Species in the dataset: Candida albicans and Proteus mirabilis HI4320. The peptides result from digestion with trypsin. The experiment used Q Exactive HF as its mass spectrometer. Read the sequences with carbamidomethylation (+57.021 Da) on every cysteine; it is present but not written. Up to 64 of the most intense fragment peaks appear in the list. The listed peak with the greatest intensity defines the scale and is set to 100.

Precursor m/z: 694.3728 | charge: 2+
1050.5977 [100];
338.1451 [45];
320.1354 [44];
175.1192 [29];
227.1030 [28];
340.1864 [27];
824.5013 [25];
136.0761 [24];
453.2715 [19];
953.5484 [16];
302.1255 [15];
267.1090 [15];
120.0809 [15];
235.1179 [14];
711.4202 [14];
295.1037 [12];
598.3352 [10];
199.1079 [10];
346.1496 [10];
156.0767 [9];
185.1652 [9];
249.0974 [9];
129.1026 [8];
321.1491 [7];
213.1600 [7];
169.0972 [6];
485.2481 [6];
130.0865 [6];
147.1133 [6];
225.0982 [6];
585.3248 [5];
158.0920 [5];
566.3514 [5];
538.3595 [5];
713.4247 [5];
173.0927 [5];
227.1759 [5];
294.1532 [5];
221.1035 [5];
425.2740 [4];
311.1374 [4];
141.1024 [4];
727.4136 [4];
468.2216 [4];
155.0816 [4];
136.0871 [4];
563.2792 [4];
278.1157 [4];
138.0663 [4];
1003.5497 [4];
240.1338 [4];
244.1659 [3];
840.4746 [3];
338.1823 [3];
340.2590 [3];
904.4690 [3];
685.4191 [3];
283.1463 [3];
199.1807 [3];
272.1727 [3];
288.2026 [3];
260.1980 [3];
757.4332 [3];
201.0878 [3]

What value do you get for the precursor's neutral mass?
1386.731 Da, calculated as (m/z − 1.00728) × 2.

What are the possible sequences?
1. AEHPEILLFYR (confident)

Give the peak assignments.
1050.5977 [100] [y8];
338.1451 [45] [b3];
320.1354 [44] [b3-H2O];
175.1192 [29] [y1];
227.1030 [28] [internal-PE];
340.1864 [27] [internal-PEI];
824.5013 [25] [y6];
136.0761 [24] [imm. Y];
453.2715 [19] [internal-PEIL];
953.5484 [16] [y7];
302.1255 [15] [none];
267.1090 [15] [internal-EH];
120.0809 [15] [imm. F];
235.1179 [14] [internal-HP];
711.4202 [14] [y5];
295.1037 [12] [none];
598.3352 [10] [y4];
199.1079 [10] [internal-PE-CO];
346.1496 [10] [none];
156.0767 [9] [none];
185.1652 [9] [none];
249.0974 [9] [internal-EH-H2O];
129.1026 [8] [none];
321.1491 [7] [none];
213.1600 [7] [none];
169.0972 [6] [none];
485.2481 [6] [y3];
130.0865 [6] [none];
147.1133 [6] [none];
225.0982 [6] [none];
585.3248 [5] [y9-H2O^2];
158.0920 [5] [y1-NH3];
566.3514 [5] [internal-PEILL];
538.3595 [5] [none];
713.4247 [5] [internal-PEILLF];
173.0927 [5] [a2];
227.1759 [5] [internal-IL];
294.1532 [5] [none];
221.1035 [5] [none];
425.2740 [4] [none];
311.1374 [4] [internal-FY];
141.1024 [4] [none];
727.4136 [4] [none];
468.2216 [4] [y3-NH3];
155.0816 [4] [none];
136.0871 [4] [none];
563.2792 [4] [none];
278.1157 [4] [none];
138.0663 [4] [none];
1003.5497 [4] [none];
240.1338 [4] [none];
244.1659 [3] [none];
840.4746 [3] [none];
338.1823 [3] [y2];
340.2590 [3] [internal-ILL];
904.4690 [3] [none];
685.4191 [3] [none];
283.1463 [3] [internal-FY-CO];
199.1807 [3] [internal-IL-CO];
272.1727 [3] [none];
288.2026 [3] [none];
260.1980 [3] [none];
757.4332 [3] [none];
201.0878 [3] [b2]

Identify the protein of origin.
DNA mismatch repair protein MutS (mutS, B4F220, Proteus mirabilis), residues 22 to 32.

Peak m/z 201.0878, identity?
At m/z 201.0878 the ion is b2, which denotes the first 2 residues (AE), charge 1+.

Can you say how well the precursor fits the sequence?
The error is +1.1 ppm relative to the theoretical m/z of 694.3721.